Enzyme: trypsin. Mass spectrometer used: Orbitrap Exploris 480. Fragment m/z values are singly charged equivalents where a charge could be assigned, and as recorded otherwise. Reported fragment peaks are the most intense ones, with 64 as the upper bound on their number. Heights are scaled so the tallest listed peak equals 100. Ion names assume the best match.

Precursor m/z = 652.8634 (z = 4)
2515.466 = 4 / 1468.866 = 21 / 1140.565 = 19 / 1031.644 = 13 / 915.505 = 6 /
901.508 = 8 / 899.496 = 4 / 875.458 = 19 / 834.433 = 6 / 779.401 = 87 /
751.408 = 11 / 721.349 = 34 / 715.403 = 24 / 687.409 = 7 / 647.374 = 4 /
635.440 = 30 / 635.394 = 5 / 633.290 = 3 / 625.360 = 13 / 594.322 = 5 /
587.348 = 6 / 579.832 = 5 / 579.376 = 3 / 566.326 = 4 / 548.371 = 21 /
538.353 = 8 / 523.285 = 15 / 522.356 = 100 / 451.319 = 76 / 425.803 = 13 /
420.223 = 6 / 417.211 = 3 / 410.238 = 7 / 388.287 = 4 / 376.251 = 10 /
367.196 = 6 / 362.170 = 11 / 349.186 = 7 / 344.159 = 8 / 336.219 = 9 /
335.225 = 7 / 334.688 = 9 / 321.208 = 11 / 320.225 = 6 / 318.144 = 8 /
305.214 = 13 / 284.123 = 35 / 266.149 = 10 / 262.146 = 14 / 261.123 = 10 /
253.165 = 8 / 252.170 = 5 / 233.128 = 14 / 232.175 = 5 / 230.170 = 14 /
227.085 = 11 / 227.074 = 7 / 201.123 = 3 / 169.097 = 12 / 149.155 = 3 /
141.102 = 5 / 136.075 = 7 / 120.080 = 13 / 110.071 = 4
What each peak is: y1 (451.319); y2 (522.356); y3 (635.440); y7 (1031.644); y12 (1468.866); b1 (376.251); b2 (523.285); b3 (594.322); b5 (779.401); b8 (1140.565); y2-NH3^2 (253.165); b4-CH4SO (587.348); b5-CH4SO (715.403); a3 (566.326); a5 (751.408); int(PA-CO) (141.102); int(PA) (169.097); int(PY-CO) (233.128); int(PY) (261.123); int(PPA) (266.149); int(PAD) (284.123); int(PYT-H2O) (344.159); int(PYT) (362.170); int(TPPA) (367.196); Imm-Y (136.075); intact tag (305.214)
Proposed peptide: (tmtpro)-AM(ox)AGQPYTPPATAPADILAK(tmtpro) (90%)
PTMs: a TMTpro tag on the N-terminus, oxidation on M2 and a TMTpro tag on K20
Elemental formula: C105[13C]14H192N24[15N]4O34S
Precursor mass error: +0.7 ppm
Intensity explained: 64%
Neutral mass: 2607.424 Da
Stretches of unproven order: G4-Q5, P6-T8, P9-A13, P14-I17